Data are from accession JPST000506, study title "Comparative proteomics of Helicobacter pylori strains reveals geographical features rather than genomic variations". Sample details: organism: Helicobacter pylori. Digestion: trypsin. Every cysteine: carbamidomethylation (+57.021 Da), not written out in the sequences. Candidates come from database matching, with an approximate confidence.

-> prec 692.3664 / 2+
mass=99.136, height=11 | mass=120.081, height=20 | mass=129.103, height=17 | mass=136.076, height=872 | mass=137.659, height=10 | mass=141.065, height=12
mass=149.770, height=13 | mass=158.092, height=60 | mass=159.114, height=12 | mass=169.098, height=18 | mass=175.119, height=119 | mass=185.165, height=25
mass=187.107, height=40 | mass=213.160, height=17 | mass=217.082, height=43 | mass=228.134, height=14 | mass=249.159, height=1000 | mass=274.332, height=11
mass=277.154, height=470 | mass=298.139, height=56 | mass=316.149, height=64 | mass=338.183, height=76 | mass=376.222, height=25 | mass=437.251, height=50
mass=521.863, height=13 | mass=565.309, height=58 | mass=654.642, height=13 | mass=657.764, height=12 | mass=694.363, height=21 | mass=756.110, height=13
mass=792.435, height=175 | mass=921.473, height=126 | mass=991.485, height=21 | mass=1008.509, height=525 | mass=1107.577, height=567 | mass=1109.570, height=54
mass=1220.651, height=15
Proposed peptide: YIVSEVQQVYR [0.99]
Modifications: none
Molecular formula: C63H98N16O19
Mass error: -0.8 ppm
Backbone bonds with an ion: 9 of 10
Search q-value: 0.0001
Source protein: Bifunctional DNA-directed RNA polymerase subunit beta-beta' (rpoBC, O25806)
Precursor neutral mass: 1382.718 Da
Residues the ladder does not order: V6-Q7
Peak labels: 136.076 (imm. Y); 158.092 (y1-NH3); 159.114 (VS-CO internal); 169.098 (VS-H2O internal); 175.119 (y1); 185.165 (IV-CO internal); 187.107 (VS internal); 213.160 (IV internal); 217.082 (SE internal); 228.134 (VQ internal); 249.159 (a2); 277.154 (b2); 298.139 (VSE-H2O internal); 316.149 (VSE internal); 338.183 (y2); 376.222 (b3); 437.251 (y3); 565.309 (y4); 792.435 (y6); 921.473 (y7); 991.485 (y8-NH3); 1008.509 (y8); 1107.577 (y9); 1220.651 (y10)